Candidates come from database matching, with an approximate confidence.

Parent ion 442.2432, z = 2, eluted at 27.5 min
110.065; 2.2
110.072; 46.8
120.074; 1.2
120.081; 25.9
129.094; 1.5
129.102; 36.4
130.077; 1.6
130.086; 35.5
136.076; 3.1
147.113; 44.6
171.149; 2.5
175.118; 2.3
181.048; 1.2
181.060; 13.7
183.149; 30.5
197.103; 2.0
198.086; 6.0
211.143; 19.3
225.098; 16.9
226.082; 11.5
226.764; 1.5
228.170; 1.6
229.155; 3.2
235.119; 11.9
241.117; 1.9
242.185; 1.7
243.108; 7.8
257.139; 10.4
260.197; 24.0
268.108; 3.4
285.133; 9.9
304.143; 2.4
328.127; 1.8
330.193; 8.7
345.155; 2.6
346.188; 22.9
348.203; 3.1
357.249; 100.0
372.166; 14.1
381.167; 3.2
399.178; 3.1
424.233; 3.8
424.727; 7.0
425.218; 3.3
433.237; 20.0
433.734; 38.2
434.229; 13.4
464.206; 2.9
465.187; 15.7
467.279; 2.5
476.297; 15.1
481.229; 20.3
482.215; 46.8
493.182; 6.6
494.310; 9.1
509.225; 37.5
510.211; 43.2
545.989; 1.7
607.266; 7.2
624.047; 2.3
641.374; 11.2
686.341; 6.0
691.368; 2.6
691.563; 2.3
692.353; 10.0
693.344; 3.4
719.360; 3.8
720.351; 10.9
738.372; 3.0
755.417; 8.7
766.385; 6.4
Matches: {"QNFHPLK": 0.99}
Modified residues: none | Chemical formula: C41H62N12O10 | Share of listed intensity explained: 72% | Protein: Metallophosphoesterase 1 (MPPE1, Q53F39) | Protein positions: 11-17 | Neutral mass: 882.472 Da | Residues whose order the peaks leave open: none
Fragment assignments:
y1 147.113
y2 260.197
y3 357.249
y4 494.310
y5 641.374
y6 755.417
b2 243.108
y1-H2O 129.102
y1-NH3 130.086
y2-H2O 242.185
y4-H2O 476.297
b2-H2O 225.098
b2-NH3 226.082
b3-H2O 372.166
b4-H2O 509.225
b4-NH3 510.211
b5-NH3 607.266
b6-H2O 719.360
b6-NH3 720.351
p-H2O++ 433.237
p-NH3++ 433.734
int PL-CO 183.149
int PL 211.143
int HP 235.119
int FH-CO 257.139
int FH 285.133
int HPL 348.203
int NFH 399.178
immonium H 110.072
immonium F 120.081

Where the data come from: The origin of the sample is Homo sapiens. Proteolysis was carried out with trypsin. Fragmentation mode: HCD.